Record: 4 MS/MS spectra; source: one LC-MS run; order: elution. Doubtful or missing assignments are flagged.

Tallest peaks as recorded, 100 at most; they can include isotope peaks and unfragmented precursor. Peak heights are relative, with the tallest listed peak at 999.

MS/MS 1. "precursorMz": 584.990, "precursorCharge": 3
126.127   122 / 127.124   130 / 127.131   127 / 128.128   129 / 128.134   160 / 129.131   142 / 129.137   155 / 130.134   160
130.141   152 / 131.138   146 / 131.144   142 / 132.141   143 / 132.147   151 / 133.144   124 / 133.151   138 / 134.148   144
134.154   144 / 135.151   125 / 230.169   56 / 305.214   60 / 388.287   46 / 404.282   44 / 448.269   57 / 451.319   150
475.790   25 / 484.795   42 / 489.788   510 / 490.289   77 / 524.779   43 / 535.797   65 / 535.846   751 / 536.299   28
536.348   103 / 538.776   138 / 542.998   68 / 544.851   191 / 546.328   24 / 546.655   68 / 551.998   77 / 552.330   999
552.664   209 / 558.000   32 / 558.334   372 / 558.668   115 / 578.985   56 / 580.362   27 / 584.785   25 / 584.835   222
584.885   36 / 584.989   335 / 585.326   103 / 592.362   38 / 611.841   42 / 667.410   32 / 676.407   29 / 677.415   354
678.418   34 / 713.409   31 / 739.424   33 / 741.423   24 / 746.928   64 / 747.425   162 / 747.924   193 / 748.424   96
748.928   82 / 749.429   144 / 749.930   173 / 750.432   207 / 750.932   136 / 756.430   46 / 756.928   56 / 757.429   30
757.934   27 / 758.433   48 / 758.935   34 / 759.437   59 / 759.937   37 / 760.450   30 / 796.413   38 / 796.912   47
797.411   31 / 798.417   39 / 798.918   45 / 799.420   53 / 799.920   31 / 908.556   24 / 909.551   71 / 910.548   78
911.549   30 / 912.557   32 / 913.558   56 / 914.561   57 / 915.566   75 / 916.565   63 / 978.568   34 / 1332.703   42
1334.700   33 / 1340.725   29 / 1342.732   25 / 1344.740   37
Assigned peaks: 552.33: precursor-H3PO4+++, 489.79: b6-H3PO4++, 677.42: y3, 584.99: precursor+++, 552.66: precursor-H3PO4+++ 13C, 130.13: reporter, 128.13: reporter, 129.14: reporter, 130.14: reporter, 132.15: reporter, 451.32: y1, 131.14: reporter, 134.15: reporter, 134.15: reporter, 132.14: reporter, 131.14: reporter, 129.13: reporter, 133.15: reporter, 538.78: b6++, 127.12: reporter, 128.13: reporter, 127.13: reporter, 135.15: reporter, 133.14: reporter, 126.13: reporter, 585.33: precursor+++ 13C, 490.29: b6-H3PO4++ 13C, 305.21: tag ion, 448.27: b5++, 578.99: precursor-H2O+++, 592.36: b3, 978.57: b6-H3PO4, 678.42: y3 13C, 739.42: b4, 760.45: y4-H3PO4, 580.36: y2
Best hit: (tmtpro)-SSIFRT(ph)PEK(tmtpro)
Confidence: 99%
Modifications: a TMTpro tag on the N-terminus, phosphorylation on T6 and a TMTpro tag on K9; Intensity explained: 53%; From protein: Centrosomal protein of 135 kDa (CEP135, Q66GS9); Stretches of unproven order: S1-I3

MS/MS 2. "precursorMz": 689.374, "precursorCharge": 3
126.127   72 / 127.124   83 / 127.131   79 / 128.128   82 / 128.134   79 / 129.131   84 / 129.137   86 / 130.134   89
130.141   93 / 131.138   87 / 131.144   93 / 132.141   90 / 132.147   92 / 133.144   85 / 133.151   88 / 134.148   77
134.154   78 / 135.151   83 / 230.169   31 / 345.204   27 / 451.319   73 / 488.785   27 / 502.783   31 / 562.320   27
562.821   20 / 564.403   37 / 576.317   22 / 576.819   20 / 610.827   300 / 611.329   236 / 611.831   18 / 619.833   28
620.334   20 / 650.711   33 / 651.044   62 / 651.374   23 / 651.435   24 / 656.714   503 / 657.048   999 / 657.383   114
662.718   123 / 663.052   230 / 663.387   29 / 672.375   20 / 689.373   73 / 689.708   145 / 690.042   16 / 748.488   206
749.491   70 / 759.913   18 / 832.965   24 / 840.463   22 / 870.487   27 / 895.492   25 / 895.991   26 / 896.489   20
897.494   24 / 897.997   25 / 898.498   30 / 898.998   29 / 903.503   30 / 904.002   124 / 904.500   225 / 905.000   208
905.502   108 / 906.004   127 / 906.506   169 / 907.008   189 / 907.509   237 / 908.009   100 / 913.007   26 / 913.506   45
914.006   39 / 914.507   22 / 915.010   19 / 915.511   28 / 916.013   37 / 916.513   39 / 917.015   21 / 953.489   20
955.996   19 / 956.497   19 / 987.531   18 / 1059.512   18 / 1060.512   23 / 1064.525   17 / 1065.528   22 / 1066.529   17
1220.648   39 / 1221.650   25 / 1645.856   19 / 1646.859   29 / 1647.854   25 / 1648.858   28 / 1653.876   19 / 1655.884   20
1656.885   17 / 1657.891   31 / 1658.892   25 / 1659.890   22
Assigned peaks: 657.05: precursor-H3PO4+++ 13C, 656.71: precursor-H3PO4+++, 610.83: b8-H3PO4++, 611.33: b8-H3PO4++ 13C, 748.49: y4, 689.71: precursor+++ 13C, 657.38: precursor-H3PO4+++ 13C2, 131.14: reporter, 130.14: reporter, 132.15: reporter, 132.14: reporter, 130.13: reporter, 133.15: reporter, 131.14: reporter, 129.14: reporter, 133.14: reporter, 129.13: reporter, 135.15: reporter, 127.12: reporter, 128.13: reporter, 127.13: reporter, 128.13: reporter, 134.15: reporter, 134.15: reporter, 451.32: y1, 689.37: precursor+++, 126.13: reporter, 749.49: y4 13C, 1220.65: b8-H3PO4, 564.40: y2, 502.78: b6++, 345.20: b3++, 1221.65: b8-H3PO4 13C, 651.44: y3, 576.32: b7++, 840.46: b5-NH3, 576.82: b7++ 13C, 672.38: b3-NH3, 611.83: b8-H3PO4++ 13C2, 987.53: b6-NH3, 690.04: precursor+++ 13C2
Best hit: (tmtpro)-NNRPAFFS(ph)PSLK(tmtpro)
Confidence: 99%
Modifications: a TMTpro tag on the N-terminus, phosphorylation on S8 and a TMTpro tag on K12; Intensity explained: 60%; From protein: Uncharacterized protein KIAA0930 (KIAA0930, Q6ICG6); Stretches of unproven order: N1-R3, P4-F6

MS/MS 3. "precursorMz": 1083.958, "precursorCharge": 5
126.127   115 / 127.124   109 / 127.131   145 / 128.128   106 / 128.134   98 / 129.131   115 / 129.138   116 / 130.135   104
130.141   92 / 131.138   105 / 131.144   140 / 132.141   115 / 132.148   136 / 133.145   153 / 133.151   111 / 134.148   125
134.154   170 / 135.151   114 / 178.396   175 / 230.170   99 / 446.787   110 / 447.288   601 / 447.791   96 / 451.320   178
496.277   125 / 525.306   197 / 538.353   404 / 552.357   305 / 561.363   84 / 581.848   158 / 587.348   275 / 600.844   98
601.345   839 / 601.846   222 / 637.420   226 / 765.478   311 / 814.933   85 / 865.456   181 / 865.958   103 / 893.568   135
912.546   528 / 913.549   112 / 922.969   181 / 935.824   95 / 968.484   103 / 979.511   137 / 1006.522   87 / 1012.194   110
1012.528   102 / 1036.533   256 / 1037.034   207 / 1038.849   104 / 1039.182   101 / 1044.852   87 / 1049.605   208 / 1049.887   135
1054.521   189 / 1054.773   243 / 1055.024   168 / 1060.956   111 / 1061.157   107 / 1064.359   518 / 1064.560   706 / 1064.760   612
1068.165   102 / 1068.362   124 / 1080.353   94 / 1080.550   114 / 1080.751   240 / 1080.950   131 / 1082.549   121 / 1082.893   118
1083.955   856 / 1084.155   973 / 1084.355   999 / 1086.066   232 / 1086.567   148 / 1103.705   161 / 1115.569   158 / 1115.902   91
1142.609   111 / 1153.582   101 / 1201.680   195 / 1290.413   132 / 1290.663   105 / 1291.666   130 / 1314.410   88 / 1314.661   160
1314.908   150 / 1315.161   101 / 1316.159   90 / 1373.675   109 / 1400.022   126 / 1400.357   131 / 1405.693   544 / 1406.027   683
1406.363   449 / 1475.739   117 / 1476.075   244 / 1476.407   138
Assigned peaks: 1084.36: precursor^5 13C2, 1084.16: precursor^5 13C, 1083.96: precursor^5, 601.35: b5++, 1064.56: precursor-H3PO4^5 13C, 1406.03: y31+++ 13C, 1064.76: precursor-H3PO4^5 13C2, 447.29: b3-H3PO4++, 1405.69: y31+++, 912.55: y5, 1064.36: precursor-H3PO4^5, 1406.36: y31+++ 13C2, 538.35: y2, 765.48: y4, 552.36: b5-H3PO4++, 1036.53: y15++, 1476.08: y33+++ 13C, 1080.75: precursor-NH3^5 13C, 1086.07: y16++, 637.42: y3, 601.85: b5++ 13C, 1049.61: y6, 1037.03: y15++ 13C, 525.31: y6++, 1201.68: b5, 865.46: y12++, 922.97: y13++, 451.32: y1, 134.15: reporter, 1103.71: b5-H3PO4, 581.85: y7++, 1115.57: b21+++, 133.15: reporter, 1086.57: y16++ 13C, 127.13: reporter, 131.14: reporter, 1476.41: y33+++ 13C2, 979.51: y14++, 132.15: reporter, 893.57: b3-H3PO4, 1080.95: precursor-NH3^5 13C2, 496.28: b3++, 134.15: reporter, 1475.74: y33+++, 129.14: reporter, 129.13: reporter, 126.13: reporter, 132.14: reporter, 1080.55: precursor-NH3^5, 135.15: reporter, 913.55: y5 13C, 133.15: reporter, 1142.61: y17++, 127.12: reporter, 128.13: reporter, 131.14: reporter, 130.14: reporter, 968.48: b17+++, 865.96: y12++ 13C, 1153.58: b22+++, 128.13: reporter, 447.79: b3-H3PO4++ 13C, 1080.35: precursor-H2O^5, 130.14: reporter, 1115.90: b21+++ 13C, 1044.85: b19+++, 814.93: y11++
Best hit: (tmtpro)-SK(tmtpro)S(ph)PLPPEEEAK(tmtpro)DEEEDQTLVNLDTYTSDLHFQVSK(tmtpro)
Confidence: 95%
Other contenders: (tmtpro)-S(ph)K(tmtpro)SPLPPEEEAK(tmtpro)DEEEDQTLVNLDTYTSDLHFQVSK(tmtpro) (5%)
Modifications: a TMTpro tag on the N-terminus, a TMTpro tag on K2, phosphorylation on S3, a TMTpro tag on K12 and a TMTpro tag on K36; Intensity explained: 80%; From protein: Heterogeneous nuclear ribonucleoprotein U-like protein 2 (HNRNPUL2, Q1KMD3); Stretches of unproven order: S1-S3, P4-L5, P6-D17, Q18-T19, Y26-D29

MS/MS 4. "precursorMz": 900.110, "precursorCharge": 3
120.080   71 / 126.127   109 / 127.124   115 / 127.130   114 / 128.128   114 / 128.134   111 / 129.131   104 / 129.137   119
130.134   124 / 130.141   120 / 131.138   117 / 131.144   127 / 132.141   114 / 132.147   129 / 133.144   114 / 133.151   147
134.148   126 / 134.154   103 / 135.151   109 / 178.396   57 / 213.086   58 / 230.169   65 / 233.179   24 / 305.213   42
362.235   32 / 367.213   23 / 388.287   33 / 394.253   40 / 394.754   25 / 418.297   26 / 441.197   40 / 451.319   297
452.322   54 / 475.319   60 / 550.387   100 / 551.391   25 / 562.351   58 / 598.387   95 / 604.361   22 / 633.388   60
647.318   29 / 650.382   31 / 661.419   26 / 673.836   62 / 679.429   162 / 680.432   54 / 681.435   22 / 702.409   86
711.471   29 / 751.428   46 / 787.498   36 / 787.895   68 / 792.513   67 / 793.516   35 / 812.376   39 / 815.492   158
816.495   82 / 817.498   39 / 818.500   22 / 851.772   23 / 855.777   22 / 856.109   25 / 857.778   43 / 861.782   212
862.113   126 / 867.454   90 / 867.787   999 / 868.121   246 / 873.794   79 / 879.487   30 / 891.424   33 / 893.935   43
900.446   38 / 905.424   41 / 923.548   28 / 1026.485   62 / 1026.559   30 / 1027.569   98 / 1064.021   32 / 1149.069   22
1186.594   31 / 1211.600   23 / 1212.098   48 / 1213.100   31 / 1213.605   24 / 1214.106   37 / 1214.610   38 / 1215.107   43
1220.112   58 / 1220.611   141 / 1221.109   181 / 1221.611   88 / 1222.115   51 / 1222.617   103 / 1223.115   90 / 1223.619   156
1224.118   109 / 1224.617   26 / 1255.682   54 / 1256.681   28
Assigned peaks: 133.15: reporter, 132.15: reporter, 131.14: reporter, 134.15: reporter, 130.13: reporter, 130.14: reporter, 129.14: reporter, 131.14: reporter, 127.12: reporter, 132.14: reporter, 128.13: reporter, 133.14: reporter, 127.13: reporter, 128.13: reporter, 126.13: reporter, 135.15: reporter, 129.13: reporter, 134.15: reporter, 120.08: F immonium, 475.32: b2, 751.43: b4, 305.21: tag ion, 362.24: b1, 1211.60: b8, 604.36: b3
Best hit: (tmtpro)-GLEFPM(ox)TDLDMLS(ph)PIHTPQR
Confidence: 60%
Other contenders: (tmtpro)-GLEFPM(ox)TDLDMLSPIHT(ph)PQR (20%); (tmtpro)-GLEFPMTDLDM(ox)LS(ph)PIHTPQR (10%)
From protein: Target of Myb1 membrane trafficking protein (TOM1, O60784)

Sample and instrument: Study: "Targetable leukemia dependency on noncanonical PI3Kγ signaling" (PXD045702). Sample origin: Homo sapiens. The sample: extract: phosphopeptide enrichment (Fe-NTA). Digestion protease: trypsin. Instrument: Orbitrap Fusion Lumos (fragmentation by HCD).